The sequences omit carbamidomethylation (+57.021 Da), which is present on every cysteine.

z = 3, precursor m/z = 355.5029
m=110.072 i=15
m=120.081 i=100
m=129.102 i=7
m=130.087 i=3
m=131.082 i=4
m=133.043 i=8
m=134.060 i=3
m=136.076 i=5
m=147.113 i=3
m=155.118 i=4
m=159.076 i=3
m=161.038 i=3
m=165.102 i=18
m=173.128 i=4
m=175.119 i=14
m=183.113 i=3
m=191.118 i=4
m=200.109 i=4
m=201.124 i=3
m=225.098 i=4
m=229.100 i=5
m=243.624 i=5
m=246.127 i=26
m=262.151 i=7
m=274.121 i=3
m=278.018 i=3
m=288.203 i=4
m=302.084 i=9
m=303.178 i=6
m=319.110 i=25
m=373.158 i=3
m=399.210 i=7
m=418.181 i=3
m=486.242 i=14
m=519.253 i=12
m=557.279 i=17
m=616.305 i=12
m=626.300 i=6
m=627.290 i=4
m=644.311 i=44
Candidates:
#1 FCLSASHSR [secure]
Modifications: only the fixed ones
Chemical formula: C44H69N15O14S
Theoretical neutral mass: 1063.4869 Da
Cleavages seen: 6 of 8
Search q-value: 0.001
Interpreted peaks: 110.07 (imm. H) | 120.08 (imm. F) | 131.08 (int. SA-CO) | 133.04 (imm. C(cam)) | 159.08 (int. SA) | 173.13 (int. LS-CO) | 175.12 (y1) | 183.11 (int. LS-H2O) | 200.11 (y3^2) | 201.12 (int. LS) | 225.10 (int. SH) | 243.62 (y4^2) | 246.13 (int. CL-CO) | 262.15 (y2) | 274.12 (int. CL) | 399.21 (y3) | 486.24 (y4) | 557.28 (y5) | 626.30 (y6-H2O) | 627.29 (y6-NH3) | 644.31 (y6)

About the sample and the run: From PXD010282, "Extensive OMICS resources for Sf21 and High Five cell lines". The study's record names Spodoptera frugiperda and Trichoplusia ni. Protein cleavage by trypsin. Processing: isotope clusters collapsed and converted to charge 1; other peaks left as measured.